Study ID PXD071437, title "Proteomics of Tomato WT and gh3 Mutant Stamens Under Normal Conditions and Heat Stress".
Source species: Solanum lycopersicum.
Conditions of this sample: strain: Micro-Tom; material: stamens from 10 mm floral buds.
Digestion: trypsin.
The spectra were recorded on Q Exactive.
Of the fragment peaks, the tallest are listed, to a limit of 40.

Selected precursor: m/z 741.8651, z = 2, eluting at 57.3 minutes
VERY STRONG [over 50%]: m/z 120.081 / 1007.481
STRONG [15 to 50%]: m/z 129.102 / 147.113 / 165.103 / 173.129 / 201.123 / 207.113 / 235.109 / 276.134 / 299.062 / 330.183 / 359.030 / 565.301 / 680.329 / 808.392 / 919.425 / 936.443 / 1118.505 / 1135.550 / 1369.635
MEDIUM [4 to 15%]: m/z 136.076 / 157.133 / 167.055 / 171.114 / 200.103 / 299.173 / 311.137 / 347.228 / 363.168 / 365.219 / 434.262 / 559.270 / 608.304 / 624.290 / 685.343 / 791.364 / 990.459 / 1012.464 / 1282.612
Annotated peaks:
120.081,Imm-F
129.102,y1-18
147.113,y1
173.129,a2
200.103,QA internal
201.123,b2
207.113,SF-28 internal
235.109,SF internal
276.134,FQ internal
330.183,b3-18
347.228,y3
363.168,SFQ internal
434.262,y4
559.270,y10-18^2
565.301,y5
680.329,y6
791.364,y7-17
808.392,y7
919.425,y8-17
936.443,y8
990.459,y9-17
1007.481,y9
1118.505,b10-18
1135.550,y10
1282.612,y11
1369.635,y12
ID: ISFQAQQDMSSIK
Posterior probability: 65%
Other possibilities: ISFQAQQDMSSLK (prob. 30%)